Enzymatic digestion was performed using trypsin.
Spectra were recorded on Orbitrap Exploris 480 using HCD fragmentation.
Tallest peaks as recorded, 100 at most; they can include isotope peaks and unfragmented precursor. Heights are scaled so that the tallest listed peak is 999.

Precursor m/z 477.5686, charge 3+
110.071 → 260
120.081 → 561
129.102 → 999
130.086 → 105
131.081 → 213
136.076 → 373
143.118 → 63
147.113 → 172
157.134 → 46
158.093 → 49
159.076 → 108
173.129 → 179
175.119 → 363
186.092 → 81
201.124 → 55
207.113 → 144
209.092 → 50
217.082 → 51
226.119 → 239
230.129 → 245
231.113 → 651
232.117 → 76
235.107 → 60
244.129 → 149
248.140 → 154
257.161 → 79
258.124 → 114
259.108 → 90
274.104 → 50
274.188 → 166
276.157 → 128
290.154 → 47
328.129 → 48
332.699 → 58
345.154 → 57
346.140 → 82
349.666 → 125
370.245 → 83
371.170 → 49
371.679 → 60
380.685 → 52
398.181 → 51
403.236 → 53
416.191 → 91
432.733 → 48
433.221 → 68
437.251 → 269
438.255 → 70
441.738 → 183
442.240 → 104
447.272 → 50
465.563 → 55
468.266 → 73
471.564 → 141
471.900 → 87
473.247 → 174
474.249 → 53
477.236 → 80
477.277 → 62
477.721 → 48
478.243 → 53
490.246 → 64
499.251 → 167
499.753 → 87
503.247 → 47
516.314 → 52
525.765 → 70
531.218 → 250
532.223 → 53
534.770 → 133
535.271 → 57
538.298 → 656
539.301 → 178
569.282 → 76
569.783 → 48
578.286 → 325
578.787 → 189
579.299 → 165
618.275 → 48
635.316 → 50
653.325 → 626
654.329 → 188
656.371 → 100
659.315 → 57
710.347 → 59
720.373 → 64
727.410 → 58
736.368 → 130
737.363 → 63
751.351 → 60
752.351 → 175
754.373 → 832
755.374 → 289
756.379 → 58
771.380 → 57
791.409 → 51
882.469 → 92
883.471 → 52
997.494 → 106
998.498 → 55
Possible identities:
1) QFSADKTDTYVR | 0.99
Modifications: none
Calculated mass: 1429.6838 Da
Precursor error: +0.1 ppm
Explained peaks:
mz,ion
175.119,y1
274.188,y2
437.251,y3
538.298,y4
653.325,y5
754.373,y6
882.469,y7
441.738,y7++
997.494,y8
499.251,y8++
534.770,y9++
578.286,y10++
158.093,y1-NH3
257.161,y2-NH3
635.316,y5-H2O
736.368,y6-H2O
432.733,y7-H2O++
433.221,y7-NH3++
490.246,y8-H2O++
525.765,y9-H2O++
569.282,y10-H2O++
258.124,b2-H2O
259.108,b2-NH3
345.154,b3-H2O
346.140,b3-NH3
416.191,b4-H2O
531.218,b5-H2O
659.315,b6-H2O
380.685,b7-H2O++
248.140,a2
471.564,p-H2O+++
131.081,internal-SA-CO
159.076,internal-SA
207.113,internal-FS-CO
217.082,internal-TD
235.107,internal-FS
244.129,internal-DK
274.104,internal-SAD
120.081,imm(F)
136.076,imm(Y)
438.255,y3 M+1
442.240,y7++ M+1
471.900,p-H2O+++ M+1
499.753,y8++ M+1
532.223,b5-H2O M+1
535.271,y9++ M+1
539.301,y4 M+1
569.783,y10-H2O++ M+1
578.787,y10++ M+1
654.329,y5 M+1
755.374,y6 M+1
756.379,y6 M+2
883.471,y7 M+1
998.498,y8 M+1